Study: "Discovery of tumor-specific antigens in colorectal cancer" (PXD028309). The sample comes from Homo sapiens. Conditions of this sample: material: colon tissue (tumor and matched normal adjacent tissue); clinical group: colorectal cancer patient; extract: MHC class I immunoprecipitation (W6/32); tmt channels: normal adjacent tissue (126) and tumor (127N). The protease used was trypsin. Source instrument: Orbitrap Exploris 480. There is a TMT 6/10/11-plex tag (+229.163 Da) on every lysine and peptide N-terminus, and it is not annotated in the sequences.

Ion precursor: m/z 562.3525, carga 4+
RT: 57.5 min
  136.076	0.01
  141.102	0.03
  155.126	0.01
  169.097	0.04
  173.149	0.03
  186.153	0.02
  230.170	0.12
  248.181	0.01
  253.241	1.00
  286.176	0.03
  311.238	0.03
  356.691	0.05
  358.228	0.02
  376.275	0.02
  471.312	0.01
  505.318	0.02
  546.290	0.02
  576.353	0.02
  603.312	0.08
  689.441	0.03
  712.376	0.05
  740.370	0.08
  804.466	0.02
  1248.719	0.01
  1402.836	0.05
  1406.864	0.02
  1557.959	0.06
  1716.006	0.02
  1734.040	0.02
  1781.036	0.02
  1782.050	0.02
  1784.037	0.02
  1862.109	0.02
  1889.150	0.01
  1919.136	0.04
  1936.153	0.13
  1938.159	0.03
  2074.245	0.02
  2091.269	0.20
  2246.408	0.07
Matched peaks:
376.28	y(1)
505.32	y(2)
576.35	y(3)
689.44	y(4)
804.47	y(5)
1889.15	y(10)
358.23	b(1)
471.31	b(2)
1557.96	b(7)
230.17	intact tag
Assignment: QLQKEKDLAEK
Chance of being right: 90%
Precursor mass error: -0.4 ppm
Share of listed intensity explained: 13%
Protein: U4/U6.U5 tri-snRNP-associated protein 1 (SART1, O43290)